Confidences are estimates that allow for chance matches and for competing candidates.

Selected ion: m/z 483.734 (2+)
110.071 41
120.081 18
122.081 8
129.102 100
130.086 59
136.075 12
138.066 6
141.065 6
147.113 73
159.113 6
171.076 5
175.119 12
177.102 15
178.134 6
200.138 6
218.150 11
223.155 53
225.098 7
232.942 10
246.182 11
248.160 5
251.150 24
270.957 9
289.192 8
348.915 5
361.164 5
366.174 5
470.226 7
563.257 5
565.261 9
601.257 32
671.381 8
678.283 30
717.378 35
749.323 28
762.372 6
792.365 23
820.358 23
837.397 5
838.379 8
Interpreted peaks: imm F 120.081, y1-H2O 129.102, y1-NH3 130.086, y1 147.113, a2 177.102, y2-H2O 200.138, y2 218.150, b5 563.257, b6 678.283, b7 749.323, y7 762.372, a8 792.365, b8 820.358
Candidate peptides:
1. GFSRDDAAK: confident, 99%
Elemental formula: C40H63N13O15
Share of listed intensity explained: 53%
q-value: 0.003
Neutral mass: 965.453 Da
Residues whose order the peaks leave open: G1-F2, S3-D5

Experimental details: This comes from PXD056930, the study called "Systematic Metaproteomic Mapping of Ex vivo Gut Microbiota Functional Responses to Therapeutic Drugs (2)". Experimental condition: organism: human gut metagenome; material: feces (ex vivo cultured gut microbiota). Proteolysis: trypsin. Fragmentation by HCD; spectra measured on Orbitrap Exploris 480.